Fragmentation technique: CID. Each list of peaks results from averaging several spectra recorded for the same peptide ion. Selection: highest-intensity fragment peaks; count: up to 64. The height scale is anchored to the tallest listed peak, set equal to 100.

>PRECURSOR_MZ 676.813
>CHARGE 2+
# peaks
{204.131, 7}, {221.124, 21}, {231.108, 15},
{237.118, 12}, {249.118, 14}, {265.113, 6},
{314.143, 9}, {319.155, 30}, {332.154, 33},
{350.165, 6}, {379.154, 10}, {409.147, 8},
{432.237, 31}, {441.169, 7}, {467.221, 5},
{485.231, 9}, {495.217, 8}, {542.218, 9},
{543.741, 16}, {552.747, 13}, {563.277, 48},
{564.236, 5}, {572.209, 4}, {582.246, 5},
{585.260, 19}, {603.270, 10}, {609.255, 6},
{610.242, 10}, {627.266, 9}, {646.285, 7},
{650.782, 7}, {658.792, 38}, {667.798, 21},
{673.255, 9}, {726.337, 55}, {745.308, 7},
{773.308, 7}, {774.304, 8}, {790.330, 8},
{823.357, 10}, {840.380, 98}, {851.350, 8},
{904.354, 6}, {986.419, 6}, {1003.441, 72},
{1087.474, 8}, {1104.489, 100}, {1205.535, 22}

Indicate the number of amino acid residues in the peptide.
Its length is 11 residues.

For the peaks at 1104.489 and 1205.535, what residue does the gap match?
Subtraction gives 101.046, which matches the residue mass of threonine (T) (101.048).

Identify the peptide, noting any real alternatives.
FTTYNYMIDGK, 0.99

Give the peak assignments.
204.131 y2, 319.155 y3, 432.237 y4, 563.277 y5, 726.337 y6, 840.380 y7, 1003.441 y8, 1104.489 y9, 552.747 y9^2+, 1205.535 y10, 603.270 y10^2+, 249.118 b2, 350.165 b3, 627.266 b5, 790.330 b6, 823.357 y7-NH3, 986.419 y8-NH3, 543.741 y9-H2O^2+, 231.108 b2-H2O, 332.154 b3-H2O, 495.217 b4-H2O, 609.255 b5-H2O, 610.242 b5-NH3, 773.308 b6-NH3, 221.124 a2, 667.798 parent-H2O^2+, 237.118 internal TY-CO, 265.113 internal TY, 379.154 internal TYN, 409.147 internal NYM, 441.169 internal YNY, 542.218 internal TYNY, 572.209 internal YNYM

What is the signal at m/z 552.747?
m/z 552.747 = y9^2+; the last 9 residues (TYNYMIDGK), charge 2+.